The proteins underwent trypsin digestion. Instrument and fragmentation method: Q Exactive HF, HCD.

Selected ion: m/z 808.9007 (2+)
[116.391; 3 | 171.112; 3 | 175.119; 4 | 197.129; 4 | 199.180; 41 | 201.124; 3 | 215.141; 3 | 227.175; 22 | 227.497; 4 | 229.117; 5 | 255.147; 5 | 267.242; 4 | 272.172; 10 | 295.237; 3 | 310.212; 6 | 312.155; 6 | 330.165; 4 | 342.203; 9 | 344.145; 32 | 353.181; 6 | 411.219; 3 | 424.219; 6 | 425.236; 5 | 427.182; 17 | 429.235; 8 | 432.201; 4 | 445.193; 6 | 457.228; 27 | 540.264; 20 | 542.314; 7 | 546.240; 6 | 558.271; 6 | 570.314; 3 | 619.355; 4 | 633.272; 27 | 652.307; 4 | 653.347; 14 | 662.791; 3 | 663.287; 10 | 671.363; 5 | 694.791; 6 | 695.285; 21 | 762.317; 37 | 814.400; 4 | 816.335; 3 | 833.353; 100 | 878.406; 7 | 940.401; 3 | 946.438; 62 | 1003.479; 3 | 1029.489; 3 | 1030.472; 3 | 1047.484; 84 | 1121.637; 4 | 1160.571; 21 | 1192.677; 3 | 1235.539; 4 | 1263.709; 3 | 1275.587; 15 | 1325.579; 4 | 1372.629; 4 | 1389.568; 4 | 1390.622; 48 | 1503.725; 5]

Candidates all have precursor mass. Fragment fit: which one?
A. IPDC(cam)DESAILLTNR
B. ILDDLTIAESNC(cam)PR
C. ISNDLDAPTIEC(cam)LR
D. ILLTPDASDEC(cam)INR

The answer is B, ILDDLTIAESNC(cam)PR.

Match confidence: 0.99
Ion assignments:
175.119 y1
199.180 a2
201.124 LD-28 internal
227.175 b2
229.117 LD internal
255.147 y2-17
272.172 y2
312.155 DLT-18 internal
330.165 DLT internal
342.203 b3
344.145 LDD internal
429.235 a4
432.201 y3
445.193 DDLT internal
457.228 b4
542.314 a5
546.240 y4
570.314 b5
633.272 y5
653.347 b6-18
671.363 b6
762.317 y6
816.335 y7-17
833.353 y7
946.438 y8
1029.489 y9-18
1030.472 y9-17
1047.484 y9
1160.571 y10
1275.587 y11
1372.629 y12-18
1390.622 y12
1503.725 y13